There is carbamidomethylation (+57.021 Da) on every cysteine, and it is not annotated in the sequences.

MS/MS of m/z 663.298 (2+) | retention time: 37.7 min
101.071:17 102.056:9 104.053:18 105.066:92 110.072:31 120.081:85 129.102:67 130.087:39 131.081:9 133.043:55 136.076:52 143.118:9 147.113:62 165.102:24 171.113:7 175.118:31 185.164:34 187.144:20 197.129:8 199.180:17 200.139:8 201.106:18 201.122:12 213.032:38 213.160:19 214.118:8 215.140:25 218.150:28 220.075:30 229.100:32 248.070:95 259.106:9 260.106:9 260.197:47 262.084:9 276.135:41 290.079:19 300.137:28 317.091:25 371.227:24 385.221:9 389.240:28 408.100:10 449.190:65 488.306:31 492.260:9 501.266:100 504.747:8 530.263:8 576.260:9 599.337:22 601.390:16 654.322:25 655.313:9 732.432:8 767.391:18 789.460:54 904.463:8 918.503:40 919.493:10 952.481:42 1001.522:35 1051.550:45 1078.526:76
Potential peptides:
1. SCCEGMLVELK (confidence 99%)
PTMs: only the fixed ones | Bond coverage: 9 of 10 | Protein: PAT complex subunit CCDC47 (PSYICH_LOCUS7233, A0A9P0CTK5) | Protein positions: 197-207 | Measured neutral mass: 1324.581 Da
Peak identities: 102.056 [imm. E], 104.053 [imm. M], 129.102 [y1-H2O], 130.087 [y1-NH3], 133.043 [imm. C(cam)], 147.113 [y1], 220.075 [a2], 248.070 [b2], 260.197 [y2], 371.227 [y3-H2O], 389.240 [y3], 408.100 [b3], 488.306 [y4], 601.390 [y5], 732.432 [y6], 789.460 [y7], 918.503 [y8], 1078.526 [y9]

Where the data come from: Sample organism: Psylliodes chrysocephalus. The sample: material: whole body, adult females (pool of 4). enzyme=trypsin. The instrument in this experiment was Q Exactive; ions were fragmented by HCD.